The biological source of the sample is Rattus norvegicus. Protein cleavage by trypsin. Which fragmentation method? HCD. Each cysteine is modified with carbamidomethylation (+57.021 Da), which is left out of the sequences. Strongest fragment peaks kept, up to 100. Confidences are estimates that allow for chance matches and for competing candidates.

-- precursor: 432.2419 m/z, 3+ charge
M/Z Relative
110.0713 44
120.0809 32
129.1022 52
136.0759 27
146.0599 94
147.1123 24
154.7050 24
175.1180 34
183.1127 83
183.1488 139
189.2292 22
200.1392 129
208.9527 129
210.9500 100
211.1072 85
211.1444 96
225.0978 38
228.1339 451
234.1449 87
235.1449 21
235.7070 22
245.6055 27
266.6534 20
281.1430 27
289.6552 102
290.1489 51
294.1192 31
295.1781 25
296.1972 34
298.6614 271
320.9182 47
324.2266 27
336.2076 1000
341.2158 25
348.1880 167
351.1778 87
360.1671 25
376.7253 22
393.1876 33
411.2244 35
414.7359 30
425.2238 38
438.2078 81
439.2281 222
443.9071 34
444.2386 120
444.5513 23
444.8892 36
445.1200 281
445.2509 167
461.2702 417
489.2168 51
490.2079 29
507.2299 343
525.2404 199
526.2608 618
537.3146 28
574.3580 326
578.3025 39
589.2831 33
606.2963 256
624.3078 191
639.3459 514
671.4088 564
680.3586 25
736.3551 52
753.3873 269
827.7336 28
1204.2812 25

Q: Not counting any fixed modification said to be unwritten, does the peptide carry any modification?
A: No, nothing to report.

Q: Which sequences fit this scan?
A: NVHSSVPLLNSK
Est. probability: 99%

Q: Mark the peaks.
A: {"147.1123": "y(1)", "234.1449": "y(2)", "348.1880": "y(3)", "461.2702": "y(4)", "574.3580": "y(5)", "671.4088": "y(6)", "336.2076": "y(6)++", "351.1778": "b(3)", "438.2078": "b(4)", "525.2404": "b(5)", "624.3078": "b(6)", "129.1022": "y(1)-H2O", "444.2386": "y(4)-NH3", "507.2299": "b(5)-H2O", "606.2963": "b(6)-H2O", "183.1488": "PL-CO internal", "200.1392": "LN-CO internal", "211.1444": "PL internal", "225.0978": "HS internal", "228.1339": "LN internal", "324.2266": "PLL internal", "341.2158": "LLN internal", "110.0713": "immonium H"}

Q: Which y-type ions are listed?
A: y1, y2, y3, y4, y5 and y6.

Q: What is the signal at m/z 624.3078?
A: Peak at m/z 624.3078, assigned b(6): the first 6 residues (NVHSSV), charge 1+.

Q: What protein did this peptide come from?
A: Acetyl-CoA carboxylase 1 (Acaca, P11497), residues 1904 to 1915.

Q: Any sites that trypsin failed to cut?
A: No site was missed.